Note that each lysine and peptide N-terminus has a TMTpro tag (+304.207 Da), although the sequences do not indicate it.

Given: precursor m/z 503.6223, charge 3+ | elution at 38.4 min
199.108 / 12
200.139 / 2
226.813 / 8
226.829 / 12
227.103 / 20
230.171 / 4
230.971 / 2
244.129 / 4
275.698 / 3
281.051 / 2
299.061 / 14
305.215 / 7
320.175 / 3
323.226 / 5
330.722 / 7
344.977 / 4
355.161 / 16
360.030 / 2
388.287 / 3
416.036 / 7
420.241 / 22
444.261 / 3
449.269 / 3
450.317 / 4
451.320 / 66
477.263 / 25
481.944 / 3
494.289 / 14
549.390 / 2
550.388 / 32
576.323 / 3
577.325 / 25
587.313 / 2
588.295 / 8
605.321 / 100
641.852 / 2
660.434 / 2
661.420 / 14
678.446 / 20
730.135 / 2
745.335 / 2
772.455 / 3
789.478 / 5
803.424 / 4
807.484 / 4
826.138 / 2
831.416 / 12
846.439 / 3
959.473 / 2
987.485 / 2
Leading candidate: N(+0.98)GQPEQVK
Assignment confidence: 0.99
Runners-up: n/a
Mods: deamidation on N1 | Elemental formula: C53[13C]14H111N13[15N]4O21 | Theoretical neutral mass: 1507.8492 Da | Precursor error: -2.7 ppm | Cleavages seen: 7 of 7 | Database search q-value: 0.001 | Protein's organism: Bdellovibrio bacteriovorus | Residues the ladder does not order: none
Annotation:
internal-PE-CO: 199.108
internal-PE: 227.103
y2^2: 275.698
whole tag: 305.215
internal-QPE: 355.161
b1: 420.241
y5-NH3^2: 444.261
a2: 449.269
y1: 451.320
b2: 477.263
y2: 550.388
a3: 577.325
b3-H2O: 587.313
b3-NH3: 588.295
b3: 605.321
y3-H2O: 660.434
y3-NH3: 661.420
y3: 678.446
y4-H2O: 789.478
a5: 803.424
y4: 807.484
b5: 831.416
b6: 959.473

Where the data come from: The digesting enzyme was trypsin. Mass spectrometer: Orbitrap Fusion Lumos.